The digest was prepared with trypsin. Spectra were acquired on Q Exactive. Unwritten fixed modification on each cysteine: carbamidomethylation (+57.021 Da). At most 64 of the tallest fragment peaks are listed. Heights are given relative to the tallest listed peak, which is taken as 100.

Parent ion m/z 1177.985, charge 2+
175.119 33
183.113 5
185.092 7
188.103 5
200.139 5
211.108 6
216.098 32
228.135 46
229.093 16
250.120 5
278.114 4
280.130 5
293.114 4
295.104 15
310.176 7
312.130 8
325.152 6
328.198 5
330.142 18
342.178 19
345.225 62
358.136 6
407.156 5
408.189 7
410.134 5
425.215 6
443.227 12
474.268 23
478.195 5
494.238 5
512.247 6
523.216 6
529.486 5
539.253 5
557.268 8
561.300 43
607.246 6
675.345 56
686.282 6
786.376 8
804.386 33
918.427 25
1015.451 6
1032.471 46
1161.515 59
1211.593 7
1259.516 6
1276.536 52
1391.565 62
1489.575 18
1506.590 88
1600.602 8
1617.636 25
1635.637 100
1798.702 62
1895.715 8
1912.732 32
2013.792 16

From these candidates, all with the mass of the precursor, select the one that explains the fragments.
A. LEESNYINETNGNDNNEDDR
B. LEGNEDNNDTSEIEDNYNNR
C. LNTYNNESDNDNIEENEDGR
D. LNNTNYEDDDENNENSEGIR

Final answer: D, LNNTNYEDDDENNENSEGIR. Matches among the b and y ions: 2 for A, 1 for B, 4 for C and 20 for D.

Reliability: 99%
Peak labels: {"y1 +R": 175.119, "y3 +GI": 345.225, "y4 +E": 474.268, "y5 +S": 561.300, "y6 +N": 675.345, "y7 +E": 804.386, "y8 +N": 918.427, "y9 +N": 1032.471, "y10 +E": 1161.515, "y11 +D": 1276.536, "y12 +D": 1391.565, "y13 +D": 1506.590, "y14 +E": 1635.637, "y15 +Y": 1798.702, "y16 +N": 1912.732, "y17 +T": 2013.792, "b2 +LN": 228.135, "b3 +N": 342.178, "b4 +T": 443.227, "b5 +N": 557.268, "y3-NH3": 328.198, "y7-H2O": 786.376, "y9-NH3": 1015.451, "y11-NH3": 1259.516, "y13-NH3": 1489.575, "y14-H2O": 1617.636, "y16-NH3": 1895.715, "b2-NH3": 211.108, "b3-NH3": 325.152, "b4-H2O": 425.215, "b5-H2O": 539.253, "a2": 200.139, "internal-NT-CO": 188.103, "internal-NT": 216.098, "internal-NN": 229.093, "internal-NY-CO": 250.120, "internal-NY": 278.114, "internal-YE": 293.114, "internal-NNT-H2O": 312.130, "internal-NNT": 330.142, "internal-ENN": 358.136, "internal-NYE": 407.156}